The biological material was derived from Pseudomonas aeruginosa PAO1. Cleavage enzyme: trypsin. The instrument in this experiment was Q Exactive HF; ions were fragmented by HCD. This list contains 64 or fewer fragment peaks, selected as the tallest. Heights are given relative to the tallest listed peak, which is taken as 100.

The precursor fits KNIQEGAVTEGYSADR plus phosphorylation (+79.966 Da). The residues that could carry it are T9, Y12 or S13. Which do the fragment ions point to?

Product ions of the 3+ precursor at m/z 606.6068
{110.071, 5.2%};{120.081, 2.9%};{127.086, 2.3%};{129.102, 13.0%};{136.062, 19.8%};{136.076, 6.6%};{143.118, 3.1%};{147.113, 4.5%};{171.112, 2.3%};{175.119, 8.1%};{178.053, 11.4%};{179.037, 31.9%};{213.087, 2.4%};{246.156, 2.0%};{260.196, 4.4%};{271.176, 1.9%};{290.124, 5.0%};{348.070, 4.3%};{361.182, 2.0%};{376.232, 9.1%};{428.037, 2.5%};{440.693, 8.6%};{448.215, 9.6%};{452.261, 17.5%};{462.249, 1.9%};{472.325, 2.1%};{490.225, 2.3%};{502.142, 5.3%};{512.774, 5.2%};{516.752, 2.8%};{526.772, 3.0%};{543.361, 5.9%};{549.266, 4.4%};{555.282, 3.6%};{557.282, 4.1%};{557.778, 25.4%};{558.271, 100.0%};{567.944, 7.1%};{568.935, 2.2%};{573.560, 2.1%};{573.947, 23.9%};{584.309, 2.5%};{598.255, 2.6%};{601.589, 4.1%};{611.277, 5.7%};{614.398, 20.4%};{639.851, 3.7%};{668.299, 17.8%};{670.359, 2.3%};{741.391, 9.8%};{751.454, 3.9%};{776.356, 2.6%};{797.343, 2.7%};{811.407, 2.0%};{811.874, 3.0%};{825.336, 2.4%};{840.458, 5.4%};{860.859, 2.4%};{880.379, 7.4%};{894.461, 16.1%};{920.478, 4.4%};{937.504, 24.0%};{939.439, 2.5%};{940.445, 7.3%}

The modified residue is T9: KNIQEGAVT[+79.9663]EGYSADR. T9 accounts for y5 at 611.277, y6 at 668.299 and y7 at 797.343, which Y12 cannot do. There is a fit between y4 at 448.215, y5 at 611.277 and y6 at 668.299 and T9, and none between y4 at 448.215, y5 at 611.277 and y6 at 668.299 and S13.

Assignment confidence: very high
Fragment ions: y1 175.12 | y3 361.18 | y4 448.22 | y5 611.28 | y6 668.30 | y7 797.34 | b7 741.39 | b8 840.46 | y8-H3PO4 880.38 | y8-H3PO4++ 440.69 | y9-H3PO4++ 490.23 | b9-H3PO4++ 462.25 | b10-H3PO4++ 526.77 | b11-H3PO4++ 555.28 | p-H3PO4+++ 573.95 | immonium Y 136.08